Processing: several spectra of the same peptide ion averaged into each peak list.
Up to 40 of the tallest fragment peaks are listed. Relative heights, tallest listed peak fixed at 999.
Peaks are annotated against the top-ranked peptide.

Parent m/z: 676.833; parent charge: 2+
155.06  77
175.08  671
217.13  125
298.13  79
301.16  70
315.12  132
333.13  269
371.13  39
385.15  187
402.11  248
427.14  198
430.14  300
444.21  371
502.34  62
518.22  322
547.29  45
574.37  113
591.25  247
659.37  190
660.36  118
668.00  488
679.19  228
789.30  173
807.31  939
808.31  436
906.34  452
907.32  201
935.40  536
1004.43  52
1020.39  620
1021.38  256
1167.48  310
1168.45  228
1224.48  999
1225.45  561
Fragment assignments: y1 +R = 175.08, y4 +GPD = 444.21, y5 +F = 591.25, y7 +ES = 807.31, y8 +V = 906.34, y9 +N = 1020.39, y10 +F = 1167.48, y11 +G = 1224.48, b3 +KGF = 333.13, y4-NH3 = 427.14, y7-H2O = 789.30, b3-H2O = 315.12, b4-NH3 = 430.14, a5 = 518.22, p-H2O(2+) = 668.00, y7 M+1 = 808.31, y8 M+1 = 907.32, y9 M+1 = 1021.38, y10 M+1 = 1168.45, y11 M+1 = 1225.45
Shortlist:
  KGFNVESFGPDR	confident, 99%
Modifications: none
Calculated mass: 1351.6521 Da
Explained intensity: 79%

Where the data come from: Sample origin: Zea mays. These are HCD spectra. Expect fragment mass errors of up to 0.5 m/z.